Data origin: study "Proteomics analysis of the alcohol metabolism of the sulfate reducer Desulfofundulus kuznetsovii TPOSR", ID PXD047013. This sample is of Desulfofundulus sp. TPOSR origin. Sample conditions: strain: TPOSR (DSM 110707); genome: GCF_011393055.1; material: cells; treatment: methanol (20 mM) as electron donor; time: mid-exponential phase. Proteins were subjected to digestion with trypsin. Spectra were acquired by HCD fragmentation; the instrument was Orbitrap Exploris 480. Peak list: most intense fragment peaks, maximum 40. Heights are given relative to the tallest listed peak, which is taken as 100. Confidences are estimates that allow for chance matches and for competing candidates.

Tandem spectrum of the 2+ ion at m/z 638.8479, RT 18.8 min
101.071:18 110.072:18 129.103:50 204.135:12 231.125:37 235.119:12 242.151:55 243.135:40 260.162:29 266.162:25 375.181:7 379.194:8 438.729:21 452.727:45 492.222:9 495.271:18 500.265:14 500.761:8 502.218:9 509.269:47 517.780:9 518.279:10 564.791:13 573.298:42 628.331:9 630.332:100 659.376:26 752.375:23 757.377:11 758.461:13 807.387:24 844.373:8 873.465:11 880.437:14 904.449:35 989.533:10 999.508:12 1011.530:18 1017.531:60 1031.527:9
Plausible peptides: {"KHPHQEFIQL": "99%"}
PTMs: none | Molecular formula: C59H89N17O15 | Mass error: +6.9 ppm | Intensity explained: 66% | Bonds covered: 6 of 9 | Neutral mass: 1275.681 Da | Order not shown by the fragments: K1-H2, P3-Q5
What each peak is:
- 630.332: p-NH3 2+
- 1017.531: b8
- 242.151: y2-H2O
- 509.269: b8 2+
- 452.727: b7 2+
- 573.298: b9 2+
- 243.135: y2-NH3
- 904.449: b7
- 260.162: y2
- 266.162: b2
- 752.375: int PHQEFI
- 1011.530: y8
- 101.071: immonium Q
- 110.072: immonium H
- 235.119: int HP
- 757.377: b6
- 989.533: a8
- 492.222: int PHQE
- 628.331: b5
- 500.761: b8-NH3 2+
- 379.194: b6 2+